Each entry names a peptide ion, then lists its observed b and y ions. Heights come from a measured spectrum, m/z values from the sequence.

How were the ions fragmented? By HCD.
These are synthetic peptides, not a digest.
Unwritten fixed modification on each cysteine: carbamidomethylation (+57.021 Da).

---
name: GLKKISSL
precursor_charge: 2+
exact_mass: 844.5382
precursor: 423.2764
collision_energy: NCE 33
msms:
- {mz: 132.1019, intensity: 69, ion: "y1"}
- {mz: 171.1128, intensity: 31, ion: "b2"}
- {mz: 219.1339, intensity: 52, ion: "y2"}
- {mz: 270.6970, intensity: 2, ion: "b5++"}
- {mz: 299.2078, intensity: 6, ion: "b3"}
- {mz: 306.1660, intensity: 8, ion: "y3"}
- {mz: 314.2130, intensity: 5, ion: "b6++"}
- {mz: 338.2236, intensity: 16, ion: "y6++"}
- {mz: 357.7291, intensity: 4, ion: "b7++"}
- {mz: 394.7657, intensity: 12, ion: "y7++"}
- {mz: 419.2500, intensity: 4, ion: "y4"}
- {mz: 427.3027, intensity: 16, ion: "b4"}
- {mz: 540.3868, intensity: 27, ion: "b5"}
- {mz: 547.3450, intensity: 54, ion: "y5"}
- {mz: 627.4188, intensity: 21, ion: "b6"}
- {mz: 675.4399, intensity: 100, ion: "y6"}
- {mz: 714.4509, intensity: 14, ion: "b7"}

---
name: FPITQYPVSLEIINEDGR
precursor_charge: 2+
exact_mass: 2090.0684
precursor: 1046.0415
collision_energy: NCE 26
msms:
- {mz: 175.1190, intensity: 2, ion: "y1"}
- {mz: 232.1404, intensity: 10, ion: "y2"}
- {mz: 245.1284, intensity: 13, ion: "b2"}
- {mz: 347.1674, intensity: 3, ion: "y3"}
- {mz: 358.2125, intensity: 8, ion: "b3"}
- {mz: 459.2602, intensity: 8, ion: "b4"}
- {mz: 587.3188, intensity: 13, ion: "b5"}
- {mz: 590.2529, intensity: 8, ion: "y5"}
- {mz: 671.3541, intensity: 3, ion: "y12++"}
- {mz: 703.3369, intensity: 6, ion: "y6"}
- {mz: 750.3821, intensity: 27, ion: "b6"}
- {mz: 752.8857, intensity: 5, ion: "y13++"}
- {mz: 816.4210, intensity: 6, ion: "y7"}
- {mz: 945.4636, intensity: 6, ion: "y8"}
- {mz: 946.5033, intensity: 5, ion: "b8"}
- {mz: 972.5073, intensity: 8, ion: "y17++"}
- {mz: 1058.5476, intensity: 5, ion: "y9"}
- {mz: 1145.5797, intensity: 11, ion: "y10"}
- {mz: 1244.6481, intensity: 3, ion: "y11"}
- {mz: 1341.7009, intensity: 100, ion: "y12"}
- {mz: 1388.7460, intensity: 2, ion: "b12"}
- {mz: 1504.7642, intensity: 31, ion: "y13"}
- {mz: 1632.8228, intensity: 8, ion: "y14"}
- {mz: 1733.8705, intensity: 15, ion: "y15"}
- {mz: 1846.9545, intensity: 3, ion: "y16"}

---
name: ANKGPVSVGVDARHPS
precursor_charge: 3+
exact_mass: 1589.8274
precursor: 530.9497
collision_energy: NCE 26
msms:
- {mz: 106.0499, intensity: 2, ion: "y1"}
- {mz: 186.0873, intensity: 8, ion: "b2"}
- {mz: 203.1026, intensity: 43, ion: "y2"}
- {mz: 284.1535, intensity: 16, ion: "y5++"}
- {mz: 314.1823, intensity: 7, ion: "b3"}
- {mz: 327.6821, intensity: 1, ion: "b7++"}
- {mz: 340.1616, intensity: 2, ion: "y3"}
- {mz: 341.6670, intensity: 3, ion: "y6++"}
- {mz: 371.2037, intensity: 8, ion: "b4"}
- {mz: 377.2163, intensity: 2, ion: "b8++"}
- {mz: 391.2012, intensity: 4, ion: "y7++"}
- {mz: 405.7271, intensity: 3, ion: "b9++"}
- {mz: 419.7119, intensity: 11, ion: "y8++"}
- {mz: 496.2627, intensity: 7, ion: "y4"}
- {mz: 512.7621, intensity: 11, ion: "y10++"}
- {mz: 562.2964, intensity: 1, ion: "y11++"}
- {mz: 567.2997, intensity: 9, ion: "y5"}
- {mz: 610.8228, intensity: 28, ion: "y12++"}
- {mz: 626.3439, intensity: 3, ion: "b13++"}
- {mz: 639.3335, intensity: 100, ion: "y13++"}
- {mz: 654.3569, intensity: 6, ion: "b7"}
- {mz: 682.3267, intensity: 15, ion: "y6"}
- {mz: 694.8733, intensity: 46, ion: "b14++"}
- {mz: 703.3810, intensity: 29, ion: "y14++"}
- {mz: 753.4254, intensity: 3, ion: "b8"}
- {mz: 760.4024, intensity: 2, ion: "y15++"}
- {mz: 781.3951, intensity: 4, ion: "y7"}
- {mz: 810.4468, intensity: 5, ion: "b9"}
- {mz: 838.4166, intensity: 17, ion: "y8"}
- {mz: 937.4850, intensity: 2, ion: "y9"}
- {mz: 1024.5171, intensity: 6, ion: "y10"}

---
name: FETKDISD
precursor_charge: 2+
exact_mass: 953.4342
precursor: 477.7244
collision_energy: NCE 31
msms:
- {mz: 134.0448, intensity: 51, ion: "y1"}
- {mz: 221.0768, intensity: 66, ion: "y2"}
- {mz: 277.1183, intensity: 55, ion: "b2"}
- {mz: 378.1660, intensity: 5, ion: "b3"}
- {mz: 449.1878, intensity: 6, ion: "y4"}
- {mz: 506.2609, intensity: 3, ion: "b4"}
- {mz: 577.2828, intensity: 17, ion: "y5"}
- {mz: 621.2878, intensity: 31, ion: "b5"}
- {mz: 678.3304, intensity: 100, ion: "y6"}
- {mz: 734.3719, intensity: 15, ion: "b6"}
- {mz: 807.3730, intensity: 32, ion: "y7"}
- {mz: 821.4039, intensity: 4, ion: "b7"}

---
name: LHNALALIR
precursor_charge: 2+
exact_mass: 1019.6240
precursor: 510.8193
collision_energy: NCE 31
msms:
- {mz: 175.1190, intensity: 8, ion: "y1"}
- {mz: 251.1503, intensity: 62, ion: "b2"}
- {mz: 288.2030, intensity: 2, ion: "y2"}
- {mz: 365.1932, intensity: 9, ion: "b3"}
- {mz: 401.2871, intensity: 3, ion: "y3"}
- {mz: 436.2303, intensity: 4, ion: "b4"}
- {mz: 454.2773, intensity: 56, ion: "y8++"}
- {mz: 472.3242, intensity: 9, ion: "y4"}
- {mz: 549.3143, intensity: 1, ion: "b5"}
- {mz: 585.4083, intensity: 12, ion: "y5"}
- {mz: 620.3515, intensity: 2, ion: "b6"}
- {mz: 656.4454, intensity: 25, ion: "y6"}
- {mz: 733.4355, intensity: 2, ion: "b7"}
- {mz: 770.4883, intensity: 100, ion: "y7"}
- {mz: 907.5472, intensity: 2, ion: "y8"}

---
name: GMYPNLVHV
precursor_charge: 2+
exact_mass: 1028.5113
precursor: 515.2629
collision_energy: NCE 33
msms:
- {mz: 118.0863, intensity: 3, ion: "y1"}
- {mz: 189.0692, intensity: 22, ion: "b2"}
- {mz: 255.1452, intensity: 100, ion: "y2"}
- {mz: 339.7003, intensity: 60, ion: "y6++"}
- {mz: 352.1326, intensity: 4, ion: "b3"}
- {mz: 354.2136, intensity: 20, ion: "y3"}
- {mz: 421.2320, intensity: 11, ion: "y7++"}
- {mz: 467.2976, intensity: 11, ion: "y4"}
- {mz: 581.3406, intensity: 22, ion: "y5"}
- {mz: 678.3933, intensity: 97, ion: "y6"}
- {mz: 841.4567, intensity: 16, ion: "y7"}

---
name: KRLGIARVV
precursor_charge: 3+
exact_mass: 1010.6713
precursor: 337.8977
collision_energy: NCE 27
msms:
- {mz: 118.0863, intensity: 3, ion: "y1"}
- {mz: 199.6473, intensity: 1, ion: "b3++"}
- {mz: 217.1547, intensity: 2, ion: "y2"}
- {mz: 222.6501, intensity: 2, ion: "y4++"}
- {mz: 279.1921, intensity: 2, ion: "y5++"}
- {mz: 284.7001, intensity: 1, ion: "b5++"}
- {mz: 373.2558, intensity: 11, ion: "y3"}
- {mz: 398.2692, intensity: 3, ion: "b7++"}
- {mz: 442.2954, intensity: 37, ion: "y8++"}
- {mz: 444.2929, intensity: 100, ion: "y4"}
- {mz: 455.3089, intensity: 4, ion: "b4"}
- {mz: 557.3770, intensity: 7, ion: "y5"}
- {mz: 614.3984, intensity: 7, ion: "y6"}
- {mz: 727.4825, intensity: 2, ion: "y7"}

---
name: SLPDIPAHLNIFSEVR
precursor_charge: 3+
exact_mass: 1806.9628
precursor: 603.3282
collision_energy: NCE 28
msms:
- {mz: 175.1190, intensity: 2, ion: "y1"}
- {mz: 201.1234, intensity: 19, ion: "b2"}
- {mz: 274.1874, intensity: 12, ion: "y2"}
- {mz: 490.2620, intensity: 7, ion: "y4"}
- {mz: 557.8038, intensity: 7, ion: "y9++"}
- {mz: 637.3304, intensity: 12, ion: "y5"}
- {mz: 641.8488, intensity: 72, ion: "y11++"}
- {mz: 698.3908, intensity: 42, ion: "y12++"}
- {mz: 750.4145, intensity: 7, ion: "y6"}
- {mz: 755.9042, intensity: 19, ion: "y13++"}
- {mz: 804.4307, intensity: 100, ion: "y14++"}
- {mz: 864.4574, intensity: 12, ion: "y7"}
- {mz: 977.5414, intensity: 7, ion: "y8"}
- {mz: 1282.6902, intensity: 7, ion: "y11"}

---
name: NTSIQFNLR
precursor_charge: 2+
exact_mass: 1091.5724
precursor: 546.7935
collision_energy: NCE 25
msms:
- {mz: 175.1190, intensity: 30, ion: "y1"}
- {mz: 216.0979, intensity: 35, ion: "b2"}
- {mz: 288.2030, intensity: 10, ion: "y2"}
- {mz: 303.1299, intensity: 20, ion: "b3"}
- {mz: 402.2459, intensity: 15, ion: "y3"}
- {mz: 489.7720, intensity: 10, ion: "y8++"}
- {mz: 549.3143, intensity: 60, ion: "y4"}
- {mz: 677.3729, intensity: 100, ion: "y5"}
- {mz: 790.4570, intensity: 55, ion: "y6"}
- {mz: 877.4890, intensity: 85, ion: "y7"}